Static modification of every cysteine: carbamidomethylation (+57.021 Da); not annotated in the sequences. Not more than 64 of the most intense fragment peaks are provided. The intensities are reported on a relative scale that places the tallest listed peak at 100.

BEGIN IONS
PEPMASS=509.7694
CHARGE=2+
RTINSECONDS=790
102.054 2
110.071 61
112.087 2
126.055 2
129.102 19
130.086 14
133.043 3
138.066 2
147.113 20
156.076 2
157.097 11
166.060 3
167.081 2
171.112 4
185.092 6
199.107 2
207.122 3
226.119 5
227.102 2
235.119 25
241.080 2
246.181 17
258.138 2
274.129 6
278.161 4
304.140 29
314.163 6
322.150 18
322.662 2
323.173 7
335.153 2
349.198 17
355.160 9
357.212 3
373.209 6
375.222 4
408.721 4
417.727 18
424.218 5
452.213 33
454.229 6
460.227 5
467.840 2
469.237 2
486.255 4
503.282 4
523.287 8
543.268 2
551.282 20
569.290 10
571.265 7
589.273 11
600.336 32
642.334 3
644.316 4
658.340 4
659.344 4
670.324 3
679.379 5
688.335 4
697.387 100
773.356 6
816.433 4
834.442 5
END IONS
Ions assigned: 147.113 is y1+; 246.181 is y2+; 375.222 is y3+; 503.282 is y4+; 600.336 is y5+; 697.387 is y6+; 349.198 is y6++; 834.442 is y7+; 417.727 is y7++; 185.092 is b2+; 322.150 is b3+; 644.316 is b6+; 322.662 is b6++; 773.356 is b7+; 129.102 is y1-H2O+; 130.086 is y1-NH3+; 357.212 is y3-H2O+; 486.255 is y4-NH3+; 679.379 is y6-H2O+; 816.433 is y7-H2O+; 408.721 is y7-H2O++; 167.081 is b2-H2O+; 304.140 is b3-H2O+; 157.097 is a2+; 207.122 is int. PH-CO; 226.119 is int. PQ; 235.119 is int. PH; 323.173 is int. PPQ; 355.160 is int. PQE; 452.213 is int. PPQE; 454.229 is int. PQEV; 460.227 is int. HPPQ; 551.282 is int. PPQEV; 102.054 is immonium E; 110.071 is immonium H
Best hit: SPHPPQEVK
Certainty: 99%
Also possible: none close
PTMs: none; Molecular formula: C45H71N13O14; Calculated mass: 1017.5243 Da; Precursor error: -0.1 ppm; Intensity explained: 82%; Bonds covered: 7 of 8; Stretches of unproven order: S1-P2

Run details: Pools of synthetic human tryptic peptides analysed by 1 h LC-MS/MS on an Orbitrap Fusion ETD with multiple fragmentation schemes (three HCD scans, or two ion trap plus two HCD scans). Sample details: run type: standard. The technique used to fragment the peptides was HCD. The peptides are synthetic standards.